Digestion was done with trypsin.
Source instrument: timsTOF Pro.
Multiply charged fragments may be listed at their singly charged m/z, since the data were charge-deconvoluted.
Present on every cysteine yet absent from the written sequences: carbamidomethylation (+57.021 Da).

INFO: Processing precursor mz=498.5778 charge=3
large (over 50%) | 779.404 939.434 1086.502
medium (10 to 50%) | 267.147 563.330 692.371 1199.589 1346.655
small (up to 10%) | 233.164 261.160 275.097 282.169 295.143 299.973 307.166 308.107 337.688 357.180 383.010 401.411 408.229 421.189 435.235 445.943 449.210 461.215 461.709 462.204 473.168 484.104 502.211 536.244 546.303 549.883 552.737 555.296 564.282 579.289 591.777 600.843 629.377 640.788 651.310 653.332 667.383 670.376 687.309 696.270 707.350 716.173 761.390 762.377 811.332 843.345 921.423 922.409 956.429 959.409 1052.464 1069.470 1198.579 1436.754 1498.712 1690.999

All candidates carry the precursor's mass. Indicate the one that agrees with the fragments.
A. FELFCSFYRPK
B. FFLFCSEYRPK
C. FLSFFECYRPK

B, i.e. FFLFCSEYRPK.

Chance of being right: 0.99
Annotation: 233.164 [int. FL-CO] | 261.160 [int. FL] | 267.147 [a2] | 282.169 [y4 2+] | 295.143 [b2] | 308.107 [int. FC] | 337.688 [y5-H2O 2+] | 408.229 [b3] | 421.189 [int. LFC] | 461.215 [y7-H2O 2+] | 461.709 [y7-NH3 2+] | 536.244 [int. SEYR] | 546.303 [y4-NH3] | 555.296 [b4] | 563.330 [y4] | 692.371 [y5] | 761.390 [y6-H2O] | 762.377 [y6-NH3] | 779.404 [y6] | 921.423 [y7-H2O] | 922.409 [y7-NH3] | 939.434 [y7] | 1069.470 [y8-NH3] | 1086.502 [y8] | 1199.589 [y9] | 1346.655 [y10]